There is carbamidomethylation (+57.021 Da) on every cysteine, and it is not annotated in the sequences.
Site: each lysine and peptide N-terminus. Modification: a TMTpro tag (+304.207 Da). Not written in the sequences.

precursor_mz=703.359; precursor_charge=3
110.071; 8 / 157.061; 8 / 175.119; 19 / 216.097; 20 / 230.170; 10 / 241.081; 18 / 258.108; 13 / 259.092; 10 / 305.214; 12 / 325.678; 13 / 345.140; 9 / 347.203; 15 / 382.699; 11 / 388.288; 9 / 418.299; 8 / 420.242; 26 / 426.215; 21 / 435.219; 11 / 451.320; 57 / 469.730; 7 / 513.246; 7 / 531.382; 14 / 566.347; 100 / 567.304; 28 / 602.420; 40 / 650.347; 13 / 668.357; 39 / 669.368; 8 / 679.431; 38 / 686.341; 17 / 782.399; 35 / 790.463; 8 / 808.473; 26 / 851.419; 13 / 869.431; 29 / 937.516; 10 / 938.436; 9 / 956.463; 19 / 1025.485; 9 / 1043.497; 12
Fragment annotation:
- TN internal, 216.10
- EE-H2O internal, 241.08
- QE internal, 258.11
- EE internal, 259.09
- whole tag, 305.21
- SQE internal, 345.14
- b1+, 420.24
- y1+, 451.32
- y2+, 566.35
- b2+, 567.30
- b3-H2O+, 650.35
- b3+, 668.36
- y3+, 679.43
- b4+, 782.40
- y4-H2O+, 790.46
- y4+, 808.47
- b5-H2O+, 851.42
- b5+, 869.43
- y5+, 937.52
- b6+, 956.46
- b7-H2O+, 1025.49
- b7+, 1043.50
Peptide matches:
* DFTNSSSQEEIDK, probability 0.99
Modifications: only the fixed ones; Elemental formula: C77[13C]14H144N18[15N]4O34; Explained intensity: 70%; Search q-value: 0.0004; Organism: Homo sapiens; Precursor neutral mass: 2107.055 Da; Order taken from the database: none

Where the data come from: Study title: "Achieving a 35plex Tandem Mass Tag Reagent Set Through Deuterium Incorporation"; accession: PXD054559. The biological source of the sample is Homo sapiens. The peptides come from proteins digested with trypsin. Tandem mass spectra were obtained by HCD.